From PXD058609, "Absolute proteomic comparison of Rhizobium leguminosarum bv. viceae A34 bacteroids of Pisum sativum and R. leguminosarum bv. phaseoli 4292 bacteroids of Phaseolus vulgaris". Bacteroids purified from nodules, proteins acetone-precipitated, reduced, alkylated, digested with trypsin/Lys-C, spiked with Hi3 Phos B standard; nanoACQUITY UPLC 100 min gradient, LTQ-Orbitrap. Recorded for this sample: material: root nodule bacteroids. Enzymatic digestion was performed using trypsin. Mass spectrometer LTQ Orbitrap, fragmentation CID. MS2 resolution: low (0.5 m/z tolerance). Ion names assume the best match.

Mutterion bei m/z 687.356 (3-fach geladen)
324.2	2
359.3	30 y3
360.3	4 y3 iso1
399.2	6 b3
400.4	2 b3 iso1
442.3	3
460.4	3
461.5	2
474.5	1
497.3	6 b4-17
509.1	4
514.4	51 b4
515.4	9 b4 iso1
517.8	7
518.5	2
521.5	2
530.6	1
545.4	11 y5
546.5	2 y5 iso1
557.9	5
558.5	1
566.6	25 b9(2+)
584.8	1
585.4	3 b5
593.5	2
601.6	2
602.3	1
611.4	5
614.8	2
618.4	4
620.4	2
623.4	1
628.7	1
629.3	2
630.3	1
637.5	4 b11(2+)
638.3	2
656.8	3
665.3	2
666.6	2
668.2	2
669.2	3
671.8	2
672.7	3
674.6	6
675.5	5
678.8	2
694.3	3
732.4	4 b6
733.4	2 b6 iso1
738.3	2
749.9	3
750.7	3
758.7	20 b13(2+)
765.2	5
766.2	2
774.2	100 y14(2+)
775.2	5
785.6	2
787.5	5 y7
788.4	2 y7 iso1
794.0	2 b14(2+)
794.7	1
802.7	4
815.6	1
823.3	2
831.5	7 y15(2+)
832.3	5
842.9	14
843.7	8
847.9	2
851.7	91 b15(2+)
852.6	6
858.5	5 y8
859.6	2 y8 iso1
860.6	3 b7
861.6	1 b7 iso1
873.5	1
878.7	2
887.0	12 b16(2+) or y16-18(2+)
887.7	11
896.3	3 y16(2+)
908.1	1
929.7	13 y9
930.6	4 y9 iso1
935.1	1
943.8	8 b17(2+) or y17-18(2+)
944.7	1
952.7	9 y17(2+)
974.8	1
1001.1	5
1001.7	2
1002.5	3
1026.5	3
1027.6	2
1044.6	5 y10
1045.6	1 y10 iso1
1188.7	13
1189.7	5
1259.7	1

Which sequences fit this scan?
{"RIEDAFQRDAALEADAIR": "99%"}

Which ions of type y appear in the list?
y3, y5, y7, y8, y9, y10, y14, y15, y16 and y17.

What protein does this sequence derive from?
BON domain family protein (DLJ82_6249, A0A2Z4YS82, Rhizobium leguminosarum), residues 155 to 172 (other genes whose proteins hold it: 2).

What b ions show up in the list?
b3, b4, b5, b6, b7, b9, b11, b13, b14 and b15.

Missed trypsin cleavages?
2; cleavage was missed after R1 and R8.